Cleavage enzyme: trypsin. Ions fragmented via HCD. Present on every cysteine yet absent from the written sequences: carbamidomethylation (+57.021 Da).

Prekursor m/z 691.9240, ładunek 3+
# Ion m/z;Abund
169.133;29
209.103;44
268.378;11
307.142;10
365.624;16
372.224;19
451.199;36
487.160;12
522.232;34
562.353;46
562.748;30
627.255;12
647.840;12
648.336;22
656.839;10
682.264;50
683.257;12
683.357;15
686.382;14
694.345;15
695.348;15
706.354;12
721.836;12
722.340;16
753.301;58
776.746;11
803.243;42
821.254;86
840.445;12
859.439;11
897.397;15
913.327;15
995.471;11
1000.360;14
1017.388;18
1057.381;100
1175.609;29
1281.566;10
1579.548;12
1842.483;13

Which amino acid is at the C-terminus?
Lysine [K].

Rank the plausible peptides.
DPNCSCSPVGSCACAGSCK (firm)

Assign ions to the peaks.
307.142 (y2), 451.199 (y4), 487.160 (b4), 522.232 (y5), 627.255 (y12++), 682.264 (y6), 753.301 (y7), 803.243 (b7-H2O), 821.254 (b7), 913.327 (y8), 1000.360 (y9), 1057.381 (y10)

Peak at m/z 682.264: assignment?
m/z 682.264 is due to y6, that is, the last 6 residues (CAGSCK), charge 1+.